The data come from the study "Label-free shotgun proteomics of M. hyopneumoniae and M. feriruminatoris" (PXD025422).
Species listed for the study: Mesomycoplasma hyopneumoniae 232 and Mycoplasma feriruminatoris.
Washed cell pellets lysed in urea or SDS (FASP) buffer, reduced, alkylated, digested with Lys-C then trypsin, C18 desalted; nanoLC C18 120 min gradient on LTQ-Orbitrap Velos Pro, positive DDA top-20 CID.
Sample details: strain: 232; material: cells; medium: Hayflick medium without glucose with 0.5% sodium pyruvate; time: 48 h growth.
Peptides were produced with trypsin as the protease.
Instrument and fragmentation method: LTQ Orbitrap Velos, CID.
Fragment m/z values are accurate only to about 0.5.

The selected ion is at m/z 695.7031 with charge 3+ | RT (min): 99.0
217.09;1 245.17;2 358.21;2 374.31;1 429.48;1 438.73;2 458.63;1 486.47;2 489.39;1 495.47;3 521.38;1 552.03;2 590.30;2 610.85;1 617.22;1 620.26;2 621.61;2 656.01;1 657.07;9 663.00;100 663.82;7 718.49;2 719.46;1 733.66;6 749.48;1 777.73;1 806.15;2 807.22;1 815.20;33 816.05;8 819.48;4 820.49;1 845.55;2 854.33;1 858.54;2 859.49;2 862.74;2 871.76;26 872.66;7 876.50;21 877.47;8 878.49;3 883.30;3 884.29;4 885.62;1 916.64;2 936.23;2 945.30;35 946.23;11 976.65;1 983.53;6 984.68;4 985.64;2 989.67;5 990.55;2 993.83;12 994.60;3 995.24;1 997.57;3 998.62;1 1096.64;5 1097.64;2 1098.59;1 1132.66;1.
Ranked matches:
* VPFLYSFELLGTNDDVKK 0.99
Chemical formula: C98H149N21O29 | Calculated mass: 2084.0830 Da | Matched intensity: 75% | Protein's organism: Mesomycoplasma hyopneumoniae | Residues the ladder does not order: S6-E8, N13-K18
Peak annotations: y8 2+ 438.73 | y9 2+ 495.47 | y10 2+ 552.03 | y17-H2O 3+ or y17-NH3 3+ 657.07 | y17 3+ 663.00 | y6 718.49 | y6 isotope 719.46 | y13 2+ 733.66 | y14 2+ 815.20 | y7 819.48 | y7 isotope 820.49 | y8-NH3 859.49 | y15 2+ 871.76 | y8 876.50 | y8 isotope 877.47 | y16-H2O 2+ 936.23 | y16 2+ 945.30 | b8 983.53 | y9 989.67 | y9 isotope 990.55 | y17 2+ 993.83 | b9 1096.64 | b9 isotope 1097.64